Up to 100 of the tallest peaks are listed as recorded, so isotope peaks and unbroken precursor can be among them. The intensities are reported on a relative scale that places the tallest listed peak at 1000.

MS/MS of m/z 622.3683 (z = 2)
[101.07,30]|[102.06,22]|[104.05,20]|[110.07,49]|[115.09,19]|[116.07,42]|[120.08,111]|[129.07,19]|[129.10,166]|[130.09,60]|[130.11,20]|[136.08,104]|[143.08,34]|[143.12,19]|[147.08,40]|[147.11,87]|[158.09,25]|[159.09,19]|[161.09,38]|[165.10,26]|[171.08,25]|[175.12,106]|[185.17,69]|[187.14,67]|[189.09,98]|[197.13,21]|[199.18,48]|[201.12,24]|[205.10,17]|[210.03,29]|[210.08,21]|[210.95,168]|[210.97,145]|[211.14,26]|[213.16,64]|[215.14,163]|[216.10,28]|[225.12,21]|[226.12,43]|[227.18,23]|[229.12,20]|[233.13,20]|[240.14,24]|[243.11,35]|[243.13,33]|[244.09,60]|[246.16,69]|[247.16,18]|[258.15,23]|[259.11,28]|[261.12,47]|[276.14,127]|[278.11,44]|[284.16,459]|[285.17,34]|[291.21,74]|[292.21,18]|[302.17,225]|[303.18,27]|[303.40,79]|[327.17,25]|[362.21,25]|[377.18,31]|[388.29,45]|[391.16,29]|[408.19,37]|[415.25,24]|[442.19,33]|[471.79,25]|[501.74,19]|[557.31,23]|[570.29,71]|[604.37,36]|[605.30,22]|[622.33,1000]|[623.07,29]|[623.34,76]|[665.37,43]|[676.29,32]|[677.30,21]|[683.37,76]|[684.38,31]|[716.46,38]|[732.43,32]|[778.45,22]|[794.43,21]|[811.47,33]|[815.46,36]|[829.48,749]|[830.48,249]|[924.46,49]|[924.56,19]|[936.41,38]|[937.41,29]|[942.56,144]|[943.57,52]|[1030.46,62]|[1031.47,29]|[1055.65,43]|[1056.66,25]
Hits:
  STILPQTDKLK (99%)
Mods: none; Calculated mass: 1242.7184 Da; Mass error: +3.0 ppm; Cleavages seen: 7 of 10; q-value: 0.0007; From protein: alanine transaminase (Alat, Q9VYD9); Position in protein: 547-557; Protein's organism: Drosophila melanogaster; Precursor neutral mass: 1242.722 Da; Stretches of unproven order: S1-T2, T7-D8, K9-L10
Peak identities:
147.11,y1 +K
388.29,y3 +KL
604.37,y5 +TD
732.43,y6 +Q
829.48,y7 +P
415.25,y7^2+
942.56,y8 +L
471.79,y8^2+
1055.65,y9 +I
189.09,b2 +ST
302.17,b3 +I
129.10,y1-H2O
130.09,y1-NH3
811.47,y7-H2O
924.56,y8-H2O
171.08,b2-H2O
284.16,b3-H2O
161.09,a2
327.17,internal PQT
442.19,internal PQTD
570.29,internal PQTDK
683.37,internal PQTDKL
101.07,imm Q
130.11,y1-H2O isotope
285.17,b3-H2O isotope
303.18,b3 isotope
684.38,internal PQTDKL isotope
830.48,y7 isotope
943.57,y8 isotope
1056.66,y9 isotope

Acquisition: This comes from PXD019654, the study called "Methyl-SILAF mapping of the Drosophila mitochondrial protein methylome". Organism: Drosophila melanogaster. Proteolysis was carried out with trypsin. The technique used to fragment the peptides was HCD.